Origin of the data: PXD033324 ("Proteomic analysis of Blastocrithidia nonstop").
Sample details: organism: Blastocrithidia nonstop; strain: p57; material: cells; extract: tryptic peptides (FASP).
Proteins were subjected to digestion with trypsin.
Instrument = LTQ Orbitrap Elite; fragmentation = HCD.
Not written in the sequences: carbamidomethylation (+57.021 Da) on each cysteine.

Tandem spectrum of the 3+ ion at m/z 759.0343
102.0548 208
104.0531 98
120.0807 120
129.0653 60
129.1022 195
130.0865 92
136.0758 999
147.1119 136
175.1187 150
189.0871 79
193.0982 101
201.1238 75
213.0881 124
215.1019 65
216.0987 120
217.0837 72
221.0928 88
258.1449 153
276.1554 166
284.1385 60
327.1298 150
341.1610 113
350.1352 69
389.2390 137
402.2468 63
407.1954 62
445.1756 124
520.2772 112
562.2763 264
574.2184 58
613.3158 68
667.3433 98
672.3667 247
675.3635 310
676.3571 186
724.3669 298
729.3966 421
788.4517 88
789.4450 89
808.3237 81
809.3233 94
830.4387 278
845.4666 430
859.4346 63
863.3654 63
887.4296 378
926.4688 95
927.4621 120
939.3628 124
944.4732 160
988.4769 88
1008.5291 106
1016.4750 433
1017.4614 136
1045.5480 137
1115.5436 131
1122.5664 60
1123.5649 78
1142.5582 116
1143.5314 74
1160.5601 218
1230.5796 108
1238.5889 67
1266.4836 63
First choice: KYDLFGYEVDTNTAPWVEK
ID confidence: very strong
Modified residues: none
Chemical formula: C106H151N23O33
Bonds covered: 13 of 18
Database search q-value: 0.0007
Residues the ladder does not order: K1-D3, A14-V17
Explained peaks: imm. E (102.0548); imm. F (120.0807); y1-H2O (129.1022); y1-NH3 (130.0865); imm. Y (136.0758); y1 (147.1119); int DT-CO (189.0871); int GY-CO (193.0982); int VD (215.1019); int TN (216.0987); int DT (217.0837); int GY (221.0928); y2-H2O (258.1449); y2 (276.1554); int PW (284.1385); int GYE (350.1352); b3 (407.1954); b4 (520.2772); b5 (667.3433); b6 (724.3669); y6 (729.3966); y7 (830.4387); a7 (859.4346); b7 (887.4296); y8-H2O (926.4688); y8-NH3 (927.4621); y8 (944.4732); a8 (988.4769); b8 (1016.4750); y9 (1045.5480); b9 (1115.5436); y10-H2O (1142.5582); y10-NH3 (1143.5314); y10 (1160.5601); b10 (1230.5796)